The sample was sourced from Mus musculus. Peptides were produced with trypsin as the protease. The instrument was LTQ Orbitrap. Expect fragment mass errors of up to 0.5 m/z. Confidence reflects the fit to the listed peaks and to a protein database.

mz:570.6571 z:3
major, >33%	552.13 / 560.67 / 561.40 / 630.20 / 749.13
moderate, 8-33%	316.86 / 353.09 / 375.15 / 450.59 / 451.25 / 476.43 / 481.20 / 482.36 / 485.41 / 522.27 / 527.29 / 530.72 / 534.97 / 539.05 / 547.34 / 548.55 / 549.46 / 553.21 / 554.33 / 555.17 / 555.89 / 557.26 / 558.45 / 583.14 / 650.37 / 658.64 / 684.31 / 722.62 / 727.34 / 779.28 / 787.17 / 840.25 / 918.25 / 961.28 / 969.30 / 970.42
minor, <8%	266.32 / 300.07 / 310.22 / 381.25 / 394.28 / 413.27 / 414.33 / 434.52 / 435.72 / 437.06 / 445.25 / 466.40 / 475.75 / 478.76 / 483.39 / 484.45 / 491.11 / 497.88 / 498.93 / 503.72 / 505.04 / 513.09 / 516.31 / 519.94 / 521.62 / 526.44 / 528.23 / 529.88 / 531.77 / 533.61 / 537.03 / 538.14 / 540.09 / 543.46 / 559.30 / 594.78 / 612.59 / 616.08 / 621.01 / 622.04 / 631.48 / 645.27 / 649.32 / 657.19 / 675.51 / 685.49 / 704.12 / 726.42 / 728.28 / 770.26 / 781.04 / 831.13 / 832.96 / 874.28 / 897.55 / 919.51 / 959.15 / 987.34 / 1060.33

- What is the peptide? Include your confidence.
  1. VIYQSLEGAVQAGQLK[Label:13C(6)] 99%

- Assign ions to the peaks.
  * 375.15 = y7^2+
* 394.28 = y3
* 451.25 = y4
* 481.20 = b9^2+
* 503.72 = y10^2+
* 522.27 = y5
* 530.72 = b10^2+
* 560.67 = y11^2+
* 630.20 = b12^2+
* 650.37 = y6
* 749.13 = y14^2+
* 779.28 = b15^2+